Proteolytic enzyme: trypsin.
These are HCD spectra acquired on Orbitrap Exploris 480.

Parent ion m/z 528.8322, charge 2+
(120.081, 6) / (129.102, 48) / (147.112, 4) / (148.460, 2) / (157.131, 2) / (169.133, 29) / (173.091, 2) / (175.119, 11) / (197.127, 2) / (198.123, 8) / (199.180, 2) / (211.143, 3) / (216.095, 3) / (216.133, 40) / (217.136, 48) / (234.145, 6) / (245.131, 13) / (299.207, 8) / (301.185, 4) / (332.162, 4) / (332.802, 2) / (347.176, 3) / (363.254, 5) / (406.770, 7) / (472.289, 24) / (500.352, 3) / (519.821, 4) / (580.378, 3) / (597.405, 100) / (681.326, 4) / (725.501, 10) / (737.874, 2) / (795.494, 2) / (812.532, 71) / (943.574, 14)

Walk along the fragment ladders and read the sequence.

Precursor m/z 528.8322 at 2+ works out to 1055.650 Da neutral mass.

Take water plus a proton (19.018) as the start and read the y series from the C-terminus:
y1 175.119: +156.101 = R
y ion 500.352: +325.233 = a stretch of undetermined residues
y ion 597.405: +97.053 = P
y ion 725.501: +128.096 = K
y ion 812.532: +87.031 = S
y ion 943.574: +131.042 = M
End of the y ladder to MH+: 113.08 = L/I

From a start of one proton (1.007), the b ions read from the N-terminal end:
b2 245.131: +244.124 = a gap consistent with F + P, or L/I + M
b3 332.162: +87.031 = S

What the steps support is LMSKP<gap 325.233>R; they leave the rest open. Any L could be I.

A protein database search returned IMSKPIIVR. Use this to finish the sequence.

- IIV: calculated 325.237, observed 325.233
Calculated mass 1055.653 Da; observed 1055.650 Da.

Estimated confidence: confident
Interpreted peaks:
  175.12 y1+
  198.12 int SK-H2O
  211.14 int PI
  216.13 int SK
  217.14 a2+
  245.13 b2+
  299.21 y5++
  332.16 b3+
  347.18 int MSK
  363.25 y6++
  406.77 y7++
  472.29 y8++
  500.35 y4+
  519.82 precursor-H2O++
  580.38 y5-NH3+
  597.41 y5+
  725.50 y6+
  812.53 y7+
  943.57 y8+